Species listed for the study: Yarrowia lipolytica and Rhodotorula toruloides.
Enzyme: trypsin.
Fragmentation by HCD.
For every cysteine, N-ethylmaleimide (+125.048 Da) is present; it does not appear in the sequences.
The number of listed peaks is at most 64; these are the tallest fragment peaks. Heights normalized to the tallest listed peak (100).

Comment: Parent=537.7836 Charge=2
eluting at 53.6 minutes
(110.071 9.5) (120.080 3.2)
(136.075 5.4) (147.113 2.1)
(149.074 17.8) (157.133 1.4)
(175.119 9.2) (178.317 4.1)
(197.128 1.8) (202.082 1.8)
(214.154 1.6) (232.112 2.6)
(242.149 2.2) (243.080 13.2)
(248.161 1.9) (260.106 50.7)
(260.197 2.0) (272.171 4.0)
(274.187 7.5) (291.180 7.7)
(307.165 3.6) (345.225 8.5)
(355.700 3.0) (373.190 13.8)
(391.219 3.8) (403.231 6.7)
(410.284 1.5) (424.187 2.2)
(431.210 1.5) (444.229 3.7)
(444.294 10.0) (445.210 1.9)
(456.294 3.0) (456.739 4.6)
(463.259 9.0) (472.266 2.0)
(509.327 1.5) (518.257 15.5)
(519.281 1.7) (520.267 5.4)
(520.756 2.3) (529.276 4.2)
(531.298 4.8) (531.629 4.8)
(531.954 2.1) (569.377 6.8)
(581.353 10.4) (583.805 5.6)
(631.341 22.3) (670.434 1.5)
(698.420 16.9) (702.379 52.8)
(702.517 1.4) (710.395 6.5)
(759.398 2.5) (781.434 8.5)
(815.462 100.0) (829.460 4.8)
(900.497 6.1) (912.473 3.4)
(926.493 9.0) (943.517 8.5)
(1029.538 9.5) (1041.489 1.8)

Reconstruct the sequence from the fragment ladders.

A precursor at m/z 537.7836 with charge 2+ means a neutral mass of 1073.553 Da.

From a start of water plus a proton (19.018), the y ions read from the C-terminal end:
y1 175.119: +156.101 = R
y2 274.187: +99.068 = V
y3 403.231: +129.044 = E
y4 518.257: +115.026 = D
y5 631.341: +113.084 = L/I
y6 702.379: +71.038 = A
y7 815.462: +113.083 = L/I
y8 943.517: +128.055 = Q
What is left from the last y ion to MH+: 131.04 = M

b series (read from the N-terminus; start 1.007, a proton):
b2 260.106: +259.099 = a gap (could be M + Q, in either order)
b3 373.190: +113.084 = L/I
b4 444.229: +71.039 = A

The peptide assignment is MQLAIDEVR, for which the calculated mass is 1073.554 Da. The masses do not tell L from I, so that choice is not read from the ladders.

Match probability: 99%
Assignments:
y7+ 815.462
y6+ 702.379
b2+ 260.106
y5+ 631.341
y4+ 518.257
b3+ 373.190
b2-NH3+ 243.080
y1+ 175.119
y8-NH3+ 926.493
y8-H2O++ 463.259
y8+ 943.517
y2+ 274.187
y3+ 403.231
p-NH3++ 529.276
b4+ 444.229
y5-H2O++ 307.165
a2+ 232.112
internal QL 242.149
y8++ 472.266
internal QL-CO 214.154